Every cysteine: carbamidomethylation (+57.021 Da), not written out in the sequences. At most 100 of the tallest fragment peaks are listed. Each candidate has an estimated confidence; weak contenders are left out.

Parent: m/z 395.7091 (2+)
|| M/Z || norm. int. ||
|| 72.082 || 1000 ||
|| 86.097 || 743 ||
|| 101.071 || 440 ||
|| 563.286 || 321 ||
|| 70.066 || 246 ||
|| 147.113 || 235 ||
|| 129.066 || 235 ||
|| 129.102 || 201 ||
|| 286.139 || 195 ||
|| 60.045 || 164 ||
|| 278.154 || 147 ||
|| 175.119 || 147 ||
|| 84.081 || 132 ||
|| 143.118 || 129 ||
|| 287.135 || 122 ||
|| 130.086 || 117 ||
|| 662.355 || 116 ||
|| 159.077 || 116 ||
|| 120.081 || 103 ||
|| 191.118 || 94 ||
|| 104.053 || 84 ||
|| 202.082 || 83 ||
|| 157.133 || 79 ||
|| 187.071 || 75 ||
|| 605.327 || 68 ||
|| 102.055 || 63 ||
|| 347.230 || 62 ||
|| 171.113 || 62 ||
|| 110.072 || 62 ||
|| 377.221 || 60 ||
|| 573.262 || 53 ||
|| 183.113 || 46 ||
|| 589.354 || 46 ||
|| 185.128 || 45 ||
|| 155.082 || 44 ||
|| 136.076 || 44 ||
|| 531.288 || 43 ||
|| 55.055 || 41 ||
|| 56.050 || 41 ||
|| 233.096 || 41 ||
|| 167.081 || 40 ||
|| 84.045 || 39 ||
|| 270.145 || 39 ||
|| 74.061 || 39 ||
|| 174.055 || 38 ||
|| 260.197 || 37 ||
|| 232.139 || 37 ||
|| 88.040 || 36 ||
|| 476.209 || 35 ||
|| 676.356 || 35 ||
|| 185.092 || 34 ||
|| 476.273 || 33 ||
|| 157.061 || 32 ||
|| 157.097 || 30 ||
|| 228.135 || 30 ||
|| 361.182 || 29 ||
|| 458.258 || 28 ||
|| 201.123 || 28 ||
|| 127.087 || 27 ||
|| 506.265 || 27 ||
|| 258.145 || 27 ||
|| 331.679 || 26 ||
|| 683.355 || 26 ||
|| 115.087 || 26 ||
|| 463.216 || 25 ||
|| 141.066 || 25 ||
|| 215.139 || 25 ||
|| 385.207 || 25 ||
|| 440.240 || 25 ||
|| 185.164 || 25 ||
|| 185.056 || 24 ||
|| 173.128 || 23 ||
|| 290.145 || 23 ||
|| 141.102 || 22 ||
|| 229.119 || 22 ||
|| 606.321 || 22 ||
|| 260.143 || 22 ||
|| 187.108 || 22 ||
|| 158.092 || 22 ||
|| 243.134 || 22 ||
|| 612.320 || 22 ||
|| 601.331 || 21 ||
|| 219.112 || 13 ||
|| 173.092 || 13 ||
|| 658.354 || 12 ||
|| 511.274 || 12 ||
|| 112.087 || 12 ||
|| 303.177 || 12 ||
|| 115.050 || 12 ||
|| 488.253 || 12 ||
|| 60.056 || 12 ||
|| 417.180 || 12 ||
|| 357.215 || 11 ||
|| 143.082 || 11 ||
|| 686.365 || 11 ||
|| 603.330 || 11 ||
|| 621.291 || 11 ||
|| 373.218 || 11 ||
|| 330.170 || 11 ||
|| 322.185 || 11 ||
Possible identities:
  GAVGEVMK - 99%
Modifications: none
Mass error: -2.3 ppm
Explained intensity: 47%
Bonds covered: 6 of 7
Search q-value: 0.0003
Order not fixed by the main ion series: G1-A2
Fragment matches: 72.082: Imm-V, 84.045: Imm-E-H2O, 84.081: Imm-K-NH3, 101.071: a2, 102.055: Imm-E, 104.053: Imm-M, 129.066: b2, 129.102: y1-H2O, 130.086: y1-NH3, 147.113: y1, 228.135: b3, 260.143: y2-H2O, 278.154: y2, 286.139: int. VGE, 331.679: y6 2+, 377.221: y3, 385.207: int. VGEV, 417.180: int. GEVM, 488.253: y4-H2O, 506.265: y4, 563.286: y5, 662.355: y6

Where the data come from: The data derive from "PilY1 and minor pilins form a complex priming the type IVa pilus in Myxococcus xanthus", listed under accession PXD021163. Sampled organism(s): Myxococcus xanthus DK 1622. The protease here was trypsin. Note that the instrument was Q Exactive.